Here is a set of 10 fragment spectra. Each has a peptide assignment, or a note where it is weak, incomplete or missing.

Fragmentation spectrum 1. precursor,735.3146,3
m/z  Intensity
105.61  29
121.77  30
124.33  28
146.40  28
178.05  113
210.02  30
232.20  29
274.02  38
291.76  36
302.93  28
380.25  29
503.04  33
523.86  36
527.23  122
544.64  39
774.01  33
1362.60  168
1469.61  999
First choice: M[+15.9949]EHQYIISGM[+15.9949]SC[+57.0215]NGC[+57.0215]RTK
Certainty: very low, 35%
Other candidates: none found
Peak identities: 1469.61: b12

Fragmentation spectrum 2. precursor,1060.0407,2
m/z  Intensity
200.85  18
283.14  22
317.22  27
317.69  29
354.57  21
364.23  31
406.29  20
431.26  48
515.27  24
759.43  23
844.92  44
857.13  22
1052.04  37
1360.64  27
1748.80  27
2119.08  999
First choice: DREDVQQYNIVTNLNLGK
Certainty: low, 60%
Other candidates: none found
Peak identities: 317.22: y3; 431.26: y4; 759.43: y7; 1360.64: b11; 844.92: b14^2; 2119.08: precursor

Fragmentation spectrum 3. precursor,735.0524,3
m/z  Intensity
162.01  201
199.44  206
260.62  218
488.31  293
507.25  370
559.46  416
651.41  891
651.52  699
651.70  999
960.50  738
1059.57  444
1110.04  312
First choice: SM[+15.9949]ESLEKLLPETFERIHK
Certainty: low, 60%
Other candidates: none found
Peak identities: 1059.57: y8; 960.50: b16^2

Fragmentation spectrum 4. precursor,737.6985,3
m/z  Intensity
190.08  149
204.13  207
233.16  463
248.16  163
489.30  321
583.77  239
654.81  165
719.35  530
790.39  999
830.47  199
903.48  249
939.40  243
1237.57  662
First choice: HHNAYTTNLNAAIAGTDLEGK
Certainty: fairly high, 90%
Other candidates: none found
Molecular formula: C94H147N29O33
Theoretical neutral mass: 2210.0716 Da
Mass error: +0.9 ppm
Peak identities: 204.13: y2; 719.35: y7; 790.39: y8; 903.48: y9; 939.40: b8; 583.77: b10^2; 1237.57: b11; 654.81: b12^2

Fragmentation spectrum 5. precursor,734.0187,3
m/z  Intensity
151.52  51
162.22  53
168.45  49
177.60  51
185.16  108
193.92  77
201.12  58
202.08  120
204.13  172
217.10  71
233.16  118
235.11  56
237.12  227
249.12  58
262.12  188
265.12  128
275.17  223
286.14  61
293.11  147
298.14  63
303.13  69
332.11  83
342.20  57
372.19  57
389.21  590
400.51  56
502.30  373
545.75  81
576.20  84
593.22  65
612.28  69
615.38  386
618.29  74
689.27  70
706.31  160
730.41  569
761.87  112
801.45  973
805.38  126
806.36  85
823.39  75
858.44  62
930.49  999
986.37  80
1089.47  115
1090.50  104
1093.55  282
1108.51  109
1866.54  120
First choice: FNDTDIVSNTYEADLINAGK
Certainty: high, 99%
Other candidates: none found
Molecular formula: C95H146N24O36
Theoretical neutral mass: 2199.0332 Da
Mass error: +0.5 ppm
Peak identities: 204.13: y2; 275.17: y3; 389.21: y4; 502.30: y5; 615.38: y6; 730.41: y7; 801.45: y8; 930.49: y9; 1093.55: y10; 262.12: b2; 593.22: b5; 706.31: b6; 805.38: b7; 372.19: y4-NH3; 576.20: b5-NH3; 689.27: b6-NH3; 1089.47: b10-H2O; 202.08: internal SN; 237.12: internal TY-CO; 265.12: internal TY; 293.11: internal YE; 303.13: internal SNT; 332.11: internal DTD; 342.20: internal DLI

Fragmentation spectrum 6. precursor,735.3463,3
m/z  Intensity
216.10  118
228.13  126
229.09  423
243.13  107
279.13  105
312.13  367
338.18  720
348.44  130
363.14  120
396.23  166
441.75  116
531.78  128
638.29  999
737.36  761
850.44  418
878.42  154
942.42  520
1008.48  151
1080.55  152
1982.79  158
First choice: NNTISYAVNM[+15.9949]TEIVGAGDYR
Certainty: fairly high, 90%
Other candidates: none found
Molecular formula: C93H146N26O34S
Theoretical neutral mass: 2203.0215 Da
Mass error: -2.0 ppm
Peak identities: 338.18: y2; 638.29: y6; 737.36: y7; 850.44: y8; 229.09: b2; 312.13: b3-H2O; 216.10: internal NT; 228.13: internal VGA; 243.13: internal EI

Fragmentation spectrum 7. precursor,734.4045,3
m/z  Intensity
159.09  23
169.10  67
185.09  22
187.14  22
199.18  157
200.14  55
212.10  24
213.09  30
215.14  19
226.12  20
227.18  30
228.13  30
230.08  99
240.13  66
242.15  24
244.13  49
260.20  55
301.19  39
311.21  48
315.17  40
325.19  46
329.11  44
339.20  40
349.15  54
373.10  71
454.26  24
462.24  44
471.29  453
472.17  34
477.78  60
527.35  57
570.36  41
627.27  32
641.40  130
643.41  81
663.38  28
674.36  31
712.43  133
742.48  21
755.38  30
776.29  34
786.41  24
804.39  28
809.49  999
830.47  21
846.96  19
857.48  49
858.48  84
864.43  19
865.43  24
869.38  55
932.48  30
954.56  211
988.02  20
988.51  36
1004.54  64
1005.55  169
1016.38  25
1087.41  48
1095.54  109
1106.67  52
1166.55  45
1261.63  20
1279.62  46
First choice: LLGDNQYKYPSIPAAVPNLK
Certainty: high, 99%
Other candidates: none found
Molecular formula: C102H161N25O29
Theoretical neutral mass: 2200.1892 Da
Mass error: +1.1 ppm
Peak identities: 260.20: y2; 471.29: y4; 570.36: y5; 641.40: y6; 712.43: y7; 809.49: y8; 1106.67: y11; 988.02: y18^2; 227.18: b2; 804.39: b7; 932.48: b8; 1095.54: b9; 1279.62: b11; 454.26: y4-NH3; 1261.63: b11-H2O; 199.18: a2; 169.10: internal PA; 185.09: internal PS; 200.14: internal NL-CO; 212.10: internal PN; 228.13: internal NL; 230.08: internal DN; 240.13: internal PAA; 242.15: internal AAV; 325.19: internal PNL; 339.20: internal PAAV

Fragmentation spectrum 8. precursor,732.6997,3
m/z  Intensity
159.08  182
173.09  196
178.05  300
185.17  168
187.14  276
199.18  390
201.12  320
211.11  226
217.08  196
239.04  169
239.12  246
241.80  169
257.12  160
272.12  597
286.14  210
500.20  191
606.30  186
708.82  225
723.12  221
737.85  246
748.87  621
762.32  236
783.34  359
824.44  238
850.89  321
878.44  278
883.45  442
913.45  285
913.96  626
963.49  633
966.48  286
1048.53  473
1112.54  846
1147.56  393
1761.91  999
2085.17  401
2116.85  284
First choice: AAEVDTLGDLVSFNKNDLM[+15.9949]K
Certainty: fairly high, 90%
Other candidates: none found
Molecular formula: C94H154N24O34S
Theoretical neutral mass: 2195.0780 Da
Mass error: -0.3 ppm
Peak identities: 878.44: y7; 1112.54: y9; 606.30: y10^2; 748.87: y13^2; 913.45: y16^2; 272.12: b3; 1048.53: y9-CH4SO; 286.14: internal LGD

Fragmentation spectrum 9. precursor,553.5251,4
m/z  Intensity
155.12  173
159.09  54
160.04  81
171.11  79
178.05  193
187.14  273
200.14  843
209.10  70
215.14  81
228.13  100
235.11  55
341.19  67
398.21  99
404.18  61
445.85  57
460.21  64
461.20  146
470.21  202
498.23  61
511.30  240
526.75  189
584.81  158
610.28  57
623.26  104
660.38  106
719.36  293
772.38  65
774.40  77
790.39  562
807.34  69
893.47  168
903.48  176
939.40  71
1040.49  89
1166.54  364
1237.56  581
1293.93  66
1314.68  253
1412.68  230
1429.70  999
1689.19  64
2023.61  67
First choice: HHNAYTTNLNAAIAGTDLEGK
Certainty: fairly high, 90%
Other candidates: none found
Molecular formula: C94H147N29O33
Theoretical neutral mass: 2210.0716 Da
Mass error: -0.1 ppm
Peak identities: 719.36: y7; 790.39: y8; 903.48: y9; 460.21: b4; 623.26: b5; 939.40: b8; 470.21: b8^2; 526.75: b9^2; 1166.54: b10; 1237.56: b11; 772.38: y8-H2O; 404.18: b7-H2O^2; 461.20: b8-H2O^2; 610.28: b11-H2O^2

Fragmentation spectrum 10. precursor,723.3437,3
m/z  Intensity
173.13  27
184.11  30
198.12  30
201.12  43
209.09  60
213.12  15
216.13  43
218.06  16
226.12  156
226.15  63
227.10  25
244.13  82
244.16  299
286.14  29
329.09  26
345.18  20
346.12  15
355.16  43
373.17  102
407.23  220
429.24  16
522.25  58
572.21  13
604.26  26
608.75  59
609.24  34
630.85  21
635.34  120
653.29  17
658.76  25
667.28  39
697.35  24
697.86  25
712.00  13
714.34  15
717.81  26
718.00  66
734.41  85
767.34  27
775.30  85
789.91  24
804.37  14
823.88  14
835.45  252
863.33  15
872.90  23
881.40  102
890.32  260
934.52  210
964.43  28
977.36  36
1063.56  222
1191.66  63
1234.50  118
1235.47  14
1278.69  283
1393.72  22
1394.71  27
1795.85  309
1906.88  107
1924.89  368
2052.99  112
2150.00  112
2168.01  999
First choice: DKEGC[+57.0215]GQDSKEVTVIDYPK
Certainty: high, 99%
Other candidates: none found
Molecular formula: C91H146N24O35S
Theoretical neutral mass: 2167.0103 Da
Mass error: -0.5 ppm
Peak identities: 244.16: y2; 407.23: y3; 522.25: y4; 635.34: y5; 734.41: y6; 835.45: y7; 934.52: y8; 1063.56: y9; 1191.66: y10; 1278.69: y11; 1393.72: y12; 697.35: y12^2; 789.91: y14^2; 1795.85: y16; 2052.99: y18; 244.13: b2; 373.17: b3; 775.30: b7; 890.32: b8; 977.36: b9; 1234.50: b11; 667.28: b12^2; 717.81: b13^2; 767.34: b14^2; 823.88: b15^2; 881.40: b16^2; 226.15: y2-H2O; 630.85: y11-H2O^2; 226.12: b2-H2O; 227.10: b2-NH3; 355.16: b3-H2O; 572.21: b5-H2O; 608.75: b11-H2O^2; 609.24: b11-NH3^2; 658.76: b12-NH3^2; 872.90: b16-NH3^2; 216.13: a2; 345.18: a3; 2168.01: precursor; 173.13: internal VT-CO; 201.12: internal VT; 218.06: internal GC[+57.0215]; 346.12: internal C[+57.0215]GQ

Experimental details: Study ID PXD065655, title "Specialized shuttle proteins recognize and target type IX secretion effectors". The sample was obtained from Flavobacterium johnsoniae. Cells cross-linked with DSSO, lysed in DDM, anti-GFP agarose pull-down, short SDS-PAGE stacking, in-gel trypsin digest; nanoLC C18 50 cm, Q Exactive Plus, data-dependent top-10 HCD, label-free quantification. Cleavage enzyme: trypsin. Acquired on Q Exactive Plus. Multiply charged fragments may be listed at their singly charged m/z, since the data were charge-deconvoluted.